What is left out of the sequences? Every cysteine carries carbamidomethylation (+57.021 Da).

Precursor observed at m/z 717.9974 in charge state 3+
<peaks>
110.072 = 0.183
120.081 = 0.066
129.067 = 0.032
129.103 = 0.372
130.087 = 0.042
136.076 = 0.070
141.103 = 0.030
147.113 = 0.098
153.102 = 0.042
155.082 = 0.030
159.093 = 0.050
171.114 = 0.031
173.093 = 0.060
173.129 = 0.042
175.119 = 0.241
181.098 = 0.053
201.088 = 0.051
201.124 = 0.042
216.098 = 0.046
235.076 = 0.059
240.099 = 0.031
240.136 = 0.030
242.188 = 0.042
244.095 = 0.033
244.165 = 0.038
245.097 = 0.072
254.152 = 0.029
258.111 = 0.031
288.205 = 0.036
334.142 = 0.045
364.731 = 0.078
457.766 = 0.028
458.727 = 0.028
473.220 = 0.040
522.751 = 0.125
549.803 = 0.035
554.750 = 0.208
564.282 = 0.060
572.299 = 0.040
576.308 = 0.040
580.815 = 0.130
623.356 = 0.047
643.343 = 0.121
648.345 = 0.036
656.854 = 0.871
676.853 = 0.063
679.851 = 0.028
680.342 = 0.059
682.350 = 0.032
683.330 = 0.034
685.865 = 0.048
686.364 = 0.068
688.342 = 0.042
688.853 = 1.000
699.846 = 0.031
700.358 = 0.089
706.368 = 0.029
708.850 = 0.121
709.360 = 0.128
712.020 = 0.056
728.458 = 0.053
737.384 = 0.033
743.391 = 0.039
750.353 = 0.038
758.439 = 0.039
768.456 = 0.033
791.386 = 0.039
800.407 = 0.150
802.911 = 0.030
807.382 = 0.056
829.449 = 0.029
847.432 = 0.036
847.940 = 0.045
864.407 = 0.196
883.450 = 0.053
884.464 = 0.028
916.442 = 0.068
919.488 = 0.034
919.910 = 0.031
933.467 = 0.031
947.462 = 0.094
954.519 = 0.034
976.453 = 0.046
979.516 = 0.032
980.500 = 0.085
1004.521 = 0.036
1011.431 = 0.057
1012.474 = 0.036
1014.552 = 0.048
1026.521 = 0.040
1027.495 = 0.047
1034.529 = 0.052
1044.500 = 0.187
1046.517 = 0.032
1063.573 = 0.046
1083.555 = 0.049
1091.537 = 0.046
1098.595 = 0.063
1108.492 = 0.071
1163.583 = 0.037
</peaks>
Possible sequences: {"LKNTSEQDQPM[+15.9949]GGWEM[+15.9949]IR": "confident, 99%"}
Modifications: oxidation on M11 and oxidation on M16; Elemental formula: C89H142N26O32S2; Monoisotopic mass: 2150.9725 Da; Share of listed intensity explained: 21%; Backbone bonds with an ion: 10 of 17; Organism: Homo sapiens; Neutral mass: 2150.970 Da; Residues whose order the peaks leave open: L1-K2, N3-D8, E15-M16
Marked peaks: [(175.119, "y(1)"), (288.205, "y(2)"), (564.282, "y(4)"), (750.353, "y(5)"), (807.382, "y(6)"), (864.407, "y(7)"), (1011.431, "y(8)"), (1108.492, "y(9)"), (554.750, "y(9)^2"), (242.188, "b(2)"), (916.442, "b(8)"), (458.727, "b(8)^2"), (1044.500, "b(9)"), (522.751, "b(9)^2"), (686.364, "y(5)-CH4SO"), (800.407, "y(7)-CH4SO"), (159.093, "imm W")]

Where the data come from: Organism(s): Homo sapiens. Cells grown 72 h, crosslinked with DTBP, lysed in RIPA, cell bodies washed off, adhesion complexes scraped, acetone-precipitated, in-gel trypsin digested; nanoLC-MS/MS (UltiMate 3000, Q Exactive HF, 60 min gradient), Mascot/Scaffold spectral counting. Sample conditions: material: integrin adhesion complexes from keratinocytes; time: 72 h culture; extract: DTBP-crosslinked integrin adhesion complex isolation, in-gel trypsin digestion. Proteins were proteolysed with trypsin. Instrument: Q Exactive HF.